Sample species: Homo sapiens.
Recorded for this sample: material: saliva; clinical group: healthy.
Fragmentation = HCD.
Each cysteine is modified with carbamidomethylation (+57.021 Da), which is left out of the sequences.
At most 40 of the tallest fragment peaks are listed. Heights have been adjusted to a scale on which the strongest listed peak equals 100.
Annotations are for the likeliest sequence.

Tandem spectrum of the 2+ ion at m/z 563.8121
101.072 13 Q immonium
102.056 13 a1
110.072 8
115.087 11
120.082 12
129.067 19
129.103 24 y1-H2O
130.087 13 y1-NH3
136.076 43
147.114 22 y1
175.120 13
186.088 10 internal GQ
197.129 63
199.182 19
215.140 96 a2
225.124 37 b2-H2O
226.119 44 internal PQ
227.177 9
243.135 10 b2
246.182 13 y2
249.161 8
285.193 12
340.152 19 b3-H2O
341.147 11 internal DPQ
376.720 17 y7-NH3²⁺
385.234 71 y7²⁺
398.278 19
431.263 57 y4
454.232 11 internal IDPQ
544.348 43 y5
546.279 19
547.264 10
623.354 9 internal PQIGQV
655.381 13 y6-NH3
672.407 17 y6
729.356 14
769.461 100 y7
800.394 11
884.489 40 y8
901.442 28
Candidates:
1. EIDPQIGQVK: 99%
Modified residues: none
Formula: C49H83N13O17
Calculated mass: 1125.6030 Da
Precursor error: +5.9 ppm
Neutral mass: 1125.610 Da